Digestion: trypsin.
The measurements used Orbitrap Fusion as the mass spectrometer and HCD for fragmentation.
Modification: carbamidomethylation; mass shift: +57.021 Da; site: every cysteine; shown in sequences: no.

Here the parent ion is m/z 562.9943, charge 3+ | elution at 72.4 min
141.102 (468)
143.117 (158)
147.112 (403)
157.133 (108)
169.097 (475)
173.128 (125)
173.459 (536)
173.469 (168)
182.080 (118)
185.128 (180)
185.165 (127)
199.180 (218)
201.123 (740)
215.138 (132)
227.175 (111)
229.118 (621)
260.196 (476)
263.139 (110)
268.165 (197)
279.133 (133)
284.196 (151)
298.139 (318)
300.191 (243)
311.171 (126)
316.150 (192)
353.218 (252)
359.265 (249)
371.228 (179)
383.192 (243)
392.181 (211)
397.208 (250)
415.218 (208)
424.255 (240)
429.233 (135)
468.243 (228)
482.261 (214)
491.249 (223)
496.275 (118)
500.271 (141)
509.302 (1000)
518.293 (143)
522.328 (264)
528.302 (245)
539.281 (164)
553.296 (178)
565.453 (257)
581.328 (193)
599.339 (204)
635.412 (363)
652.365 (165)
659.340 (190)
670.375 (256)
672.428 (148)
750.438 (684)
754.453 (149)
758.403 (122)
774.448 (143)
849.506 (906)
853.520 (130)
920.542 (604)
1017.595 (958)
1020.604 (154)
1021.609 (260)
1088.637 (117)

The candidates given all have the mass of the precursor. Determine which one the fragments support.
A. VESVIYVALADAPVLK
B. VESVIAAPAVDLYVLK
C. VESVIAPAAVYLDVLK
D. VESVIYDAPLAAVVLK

Select B (VESVIAAPAVDLYVLK).

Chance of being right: 99%
Fragment annotation: y9(2+) = 509.302, y9 = 1017.595, y7 = 849.506, a2 = 201.123, y6 = 750.438, b2 = 229.118, y8 = 920.542, y2 = 260.196, internal AP = 169.097, internal AP-28 = 141.102, y1 = 147.112, y5 = 635.412, b3-18 = 298.139, y4 = 522.328, b7 = 670.375, internal IAAP = 353.218, b4-18 = 397.208, y3 = 359.265, b5 = 528.302, internal SVI = 300.191, internal PAVD = 383.192, internal VDLY = 491.249, internal DLY = 392.181, b4 = 415.218, b6 = 599.339, internal PAV = 268.165, b6-18 = 581.328, b3 = 316.150, internal PAVDLY = 659.340, internal IA = 185.128, internal SVIA = 371.228, b7-18 = 652.365, internal VIA = 284.196, internal ESVI = 429.233, internal AAPA = 311.171, internal PAVDL = 496.275, y10 = 1088.637, internal YV = 263.139, internal IA-28 = 157.133